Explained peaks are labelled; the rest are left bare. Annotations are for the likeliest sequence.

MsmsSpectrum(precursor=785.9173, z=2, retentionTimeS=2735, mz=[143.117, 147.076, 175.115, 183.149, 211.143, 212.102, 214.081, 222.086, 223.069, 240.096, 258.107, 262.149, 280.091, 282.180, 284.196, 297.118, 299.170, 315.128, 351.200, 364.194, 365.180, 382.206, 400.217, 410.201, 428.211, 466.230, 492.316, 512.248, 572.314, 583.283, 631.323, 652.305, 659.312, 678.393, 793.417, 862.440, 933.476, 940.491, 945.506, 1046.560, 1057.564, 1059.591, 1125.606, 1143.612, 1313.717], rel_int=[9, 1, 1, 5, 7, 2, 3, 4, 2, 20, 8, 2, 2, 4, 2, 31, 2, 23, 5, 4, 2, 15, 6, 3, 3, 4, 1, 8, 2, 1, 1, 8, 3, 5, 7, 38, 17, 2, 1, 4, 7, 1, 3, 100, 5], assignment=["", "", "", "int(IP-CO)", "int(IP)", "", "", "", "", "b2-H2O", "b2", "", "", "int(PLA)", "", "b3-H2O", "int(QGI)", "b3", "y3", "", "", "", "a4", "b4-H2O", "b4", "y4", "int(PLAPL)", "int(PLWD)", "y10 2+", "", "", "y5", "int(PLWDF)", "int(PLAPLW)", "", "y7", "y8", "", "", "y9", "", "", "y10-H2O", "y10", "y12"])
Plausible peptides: {"EQGIPLAPLWDFGK": "99%"}
Mods: none
Theoretical neutral mass: 1569.8191 Da
Backbone bonds with an ion: 9 of 13
Precursor neutral mass: 1569.820 Da
Specificity: one end was not made by the enzyme
Order taken from the database: E1-Q2, P8-L9, F12-K14

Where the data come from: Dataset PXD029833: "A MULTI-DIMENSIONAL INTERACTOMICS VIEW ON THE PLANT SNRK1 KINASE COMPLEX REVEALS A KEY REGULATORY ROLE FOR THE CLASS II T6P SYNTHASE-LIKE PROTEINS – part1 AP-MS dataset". The material is from Arabidopsis thaliana. For digestion, trypsin was used.